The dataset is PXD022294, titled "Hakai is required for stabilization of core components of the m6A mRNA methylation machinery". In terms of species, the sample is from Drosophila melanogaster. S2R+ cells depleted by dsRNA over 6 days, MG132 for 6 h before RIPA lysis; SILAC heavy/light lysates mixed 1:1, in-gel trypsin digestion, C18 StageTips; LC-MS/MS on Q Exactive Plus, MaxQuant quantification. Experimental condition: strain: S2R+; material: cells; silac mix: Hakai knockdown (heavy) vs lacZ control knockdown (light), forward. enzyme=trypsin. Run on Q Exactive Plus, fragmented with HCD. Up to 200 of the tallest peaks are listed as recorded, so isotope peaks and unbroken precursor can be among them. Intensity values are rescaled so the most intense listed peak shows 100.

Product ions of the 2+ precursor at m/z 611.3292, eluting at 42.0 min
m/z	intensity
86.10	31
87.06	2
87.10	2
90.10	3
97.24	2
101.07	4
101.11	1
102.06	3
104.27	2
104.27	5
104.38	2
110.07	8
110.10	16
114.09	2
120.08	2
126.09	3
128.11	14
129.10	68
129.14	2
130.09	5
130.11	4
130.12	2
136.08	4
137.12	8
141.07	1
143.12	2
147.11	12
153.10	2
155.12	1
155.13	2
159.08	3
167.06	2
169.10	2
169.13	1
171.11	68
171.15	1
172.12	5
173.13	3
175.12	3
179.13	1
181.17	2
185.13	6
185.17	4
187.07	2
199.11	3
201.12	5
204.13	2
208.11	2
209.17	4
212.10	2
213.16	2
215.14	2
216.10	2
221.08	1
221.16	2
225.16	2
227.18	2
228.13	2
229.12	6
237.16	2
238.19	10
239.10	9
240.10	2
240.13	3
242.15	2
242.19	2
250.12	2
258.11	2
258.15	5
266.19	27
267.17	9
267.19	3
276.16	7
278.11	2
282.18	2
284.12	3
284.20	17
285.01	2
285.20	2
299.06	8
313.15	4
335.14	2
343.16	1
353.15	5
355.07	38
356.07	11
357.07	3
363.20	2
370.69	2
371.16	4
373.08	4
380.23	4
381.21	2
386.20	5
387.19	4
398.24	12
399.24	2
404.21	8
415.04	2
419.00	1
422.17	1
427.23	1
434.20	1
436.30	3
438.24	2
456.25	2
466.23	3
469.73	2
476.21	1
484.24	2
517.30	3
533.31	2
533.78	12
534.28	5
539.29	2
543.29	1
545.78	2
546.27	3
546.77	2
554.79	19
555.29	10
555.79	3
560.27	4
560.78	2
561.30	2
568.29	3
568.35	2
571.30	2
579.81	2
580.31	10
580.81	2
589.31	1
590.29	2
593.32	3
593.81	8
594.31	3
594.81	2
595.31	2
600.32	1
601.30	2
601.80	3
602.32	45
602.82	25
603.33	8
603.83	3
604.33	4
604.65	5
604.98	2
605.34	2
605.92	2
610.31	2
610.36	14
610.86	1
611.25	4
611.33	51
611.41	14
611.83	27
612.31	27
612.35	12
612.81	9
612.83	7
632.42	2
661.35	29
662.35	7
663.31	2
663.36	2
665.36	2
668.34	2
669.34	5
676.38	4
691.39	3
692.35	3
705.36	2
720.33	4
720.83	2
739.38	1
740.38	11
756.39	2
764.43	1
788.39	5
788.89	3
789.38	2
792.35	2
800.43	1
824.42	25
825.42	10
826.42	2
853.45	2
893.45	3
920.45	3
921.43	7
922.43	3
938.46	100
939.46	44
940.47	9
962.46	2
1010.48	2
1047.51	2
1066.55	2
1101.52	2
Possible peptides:
- [Acetyl]-LKNYGSIQEK [80%]
Precursor neutral mass: 1220.644 Da
Fragment matches: 147.11 is y1 +K, 276.16 is y2 +E, 404.21 is y3 +Q, 517.30 is y4 +I, 661.35 is y6 +GS, 824.42 is y7 +Y, 938.46 is y8 +N, 469.73 is y8++, 1066.55 is y9 +K, 533.78 is y9++, 284.20 is b2 +[Acetyl]-LK, 398.24 is b3 +N, 561.30 is b4 +Y, 705.36 is b6 +GS, 129.10 is y1-H2O, 130.09 is y1-NH3, 258.15 is y2-H2O, 386.20 is y3-H2O, 387.19 is y3-NH3, 920.45 is y8-H2O, 921.43 is y8-NH3, 266.19 is b2-H2O, 267.17 is b2-NH3, 380.23 is b3-H2O, 381.21 is b3-NH3, 543.29 is b4-H2O, 600.32 is b5-H2O, 601.30 is b5-NH3, 800.43 is b7-H2O, 128.11 is a1, 533.31 is a4, 602.32 is precursor-H2O++, 611.33 is precursor++, 173.13 is internal-SI-CO, 201.12 is internal-SI, 240.10 is internal-QE-H2O, 242.15 is internal-IQ, 250.12 is internal-NY-CO, 258.11 is internal-QE, 278.11 is internal-NY, 335.14 is internal-NYG, 422.17 is internal-NYGS, 86.10 is immonium L/I, 87.06 is immonium N, 101.07 is immonium Q, 101.11 is immonium K, 102.06 is immonium E, 136.08 is immonium Y, 87.10 is immonium L/I isotope, 130.11 is y1-H2O isotope, 267.19 is b2-H2O isotope, 285.20 is b2 isotope, 399.24 is b3 isotope, 534.28 is y9++ isotope, 602.82 is precursor-H2O++ isotope, 603.33 is precursor-H2O++ 2nd isotope, 603.83 is precursor-H2O++ 3rd isotope, 611.83 is precursor++ isotope, 662.35 is y6 isotope, 663.36 is y6 2nd isotope, 825.42 is y7 isotope, 826.42 is y7 2nd isotope, 922.43 is y8-NH3 isotope, 939.46 is y8 isotope, 940.47 is y8 2nd isotope